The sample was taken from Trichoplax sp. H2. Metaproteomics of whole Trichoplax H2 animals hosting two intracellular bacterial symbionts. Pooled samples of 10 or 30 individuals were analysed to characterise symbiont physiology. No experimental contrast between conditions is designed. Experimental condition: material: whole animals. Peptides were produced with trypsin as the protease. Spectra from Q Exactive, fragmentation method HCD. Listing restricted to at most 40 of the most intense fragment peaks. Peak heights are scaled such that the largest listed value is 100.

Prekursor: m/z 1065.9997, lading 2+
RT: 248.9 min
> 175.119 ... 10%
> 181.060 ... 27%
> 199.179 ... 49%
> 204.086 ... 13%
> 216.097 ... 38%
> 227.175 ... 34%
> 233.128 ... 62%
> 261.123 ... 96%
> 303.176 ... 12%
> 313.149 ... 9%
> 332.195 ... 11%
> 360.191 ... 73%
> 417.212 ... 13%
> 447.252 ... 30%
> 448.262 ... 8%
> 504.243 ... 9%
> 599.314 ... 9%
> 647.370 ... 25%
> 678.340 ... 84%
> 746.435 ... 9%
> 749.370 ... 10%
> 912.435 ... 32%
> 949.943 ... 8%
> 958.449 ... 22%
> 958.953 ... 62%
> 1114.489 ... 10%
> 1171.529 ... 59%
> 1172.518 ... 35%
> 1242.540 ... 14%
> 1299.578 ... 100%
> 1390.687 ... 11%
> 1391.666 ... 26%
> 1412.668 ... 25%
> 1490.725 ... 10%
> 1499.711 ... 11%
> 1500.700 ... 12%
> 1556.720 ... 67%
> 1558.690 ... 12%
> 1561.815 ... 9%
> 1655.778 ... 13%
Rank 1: SQPYVGSLGAGSDYAPFMQR (99%)
Modifications: none; Matched intensity: 67%; Measured neutral mass: 2129.985 Da; Stretches of unproven order: S1-Q2, S12-D13, P16-M18
Ion assignments:
1299.578,y12
261.123,int(PY)
678.340,y5
360.191,int(PYV)
1556.720,y15
233.128,int(PY-CO)
1171.529,y10
216.097,b2
912.435,y7
1412.668,y13
958.449,y18 2+
1242.540,y11
1655.778,y16
417.212,int(PYVG)
303.176,y2
1499.711,y14
749.370,y6
1114.489,y9
175.119,y1
313.149,b3
504.243,int(PYVGS)
949.943,y18-NH3 2+